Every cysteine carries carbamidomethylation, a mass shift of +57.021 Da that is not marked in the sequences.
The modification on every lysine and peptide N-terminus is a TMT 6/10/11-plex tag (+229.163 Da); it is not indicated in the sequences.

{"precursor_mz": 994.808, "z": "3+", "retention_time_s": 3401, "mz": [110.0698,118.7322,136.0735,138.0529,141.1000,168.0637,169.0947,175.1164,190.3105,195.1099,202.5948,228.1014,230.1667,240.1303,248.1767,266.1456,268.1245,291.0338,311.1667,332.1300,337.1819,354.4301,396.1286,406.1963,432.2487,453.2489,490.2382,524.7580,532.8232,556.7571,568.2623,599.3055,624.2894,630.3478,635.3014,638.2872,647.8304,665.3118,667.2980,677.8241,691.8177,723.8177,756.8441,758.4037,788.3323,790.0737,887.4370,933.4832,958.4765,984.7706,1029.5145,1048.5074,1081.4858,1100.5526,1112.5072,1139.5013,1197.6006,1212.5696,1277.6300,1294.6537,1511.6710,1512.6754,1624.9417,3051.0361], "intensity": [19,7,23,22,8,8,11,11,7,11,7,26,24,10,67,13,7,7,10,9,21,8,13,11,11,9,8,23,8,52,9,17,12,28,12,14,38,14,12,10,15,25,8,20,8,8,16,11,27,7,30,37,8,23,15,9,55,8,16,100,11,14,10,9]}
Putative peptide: Q[-17.0265]M[+15.9949]HVSSVDYGNELPPAAAEQPTSIGR
Confidence: likely, 70%
Also possible: -
Matched peaks: 110.0698 (immonium H), 136.0735 (immonium Y), 141.1000 (internal-PA-CO), 169.0947 (internal-PA), 175.1164 (y1+), 195.1099 (internal-PP), 230.1667 (whole tag), 240.1303 (internal-PAA), 266.1456 (internal-PPA), 311.1667 (internal-PAAA), 337.1819 (internal-PPAA), 406.1963 (b5++), 432.2487 (y4+), 490.2382 (b7-H2O++), 556.7571 (b8++), 568.2623 (internal-PAAAEQ), 599.3055 (y12++), 630.3478 (y6+), 638.2872 (b9++), 647.8304 (y13++), 723.8177 (b11++), 758.4037 (y7+), 788.3323 (b12++), 887.4370 (y8+), 933.4832 (b7-CH4SO+), 958.4765 (y9+), 1029.5145 (y10+), 1048.5074 (b8-CH4SO+), 1100.5526 (y11+), 1112.5072 (b8+), 1197.6006 (y12+), 1277.6300 (y13-NH3+), 1294.6537 (y13+), 1511.6710 (b12-CH4SO+), 1512.6754 (b12-CH4SO+ isotope)

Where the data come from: In terms of species, the sample is from Mus musculus. The sample: run type: fraction series; material: striatum; mixed conditions: vehicle + L-dopa and sitagliptin + L-dopa; fraction: fraction 07. Enzymatic digestion was performed using trypsin. The fragmentation method was HCD, and the measurements were made on Orbitrap Exploris 240.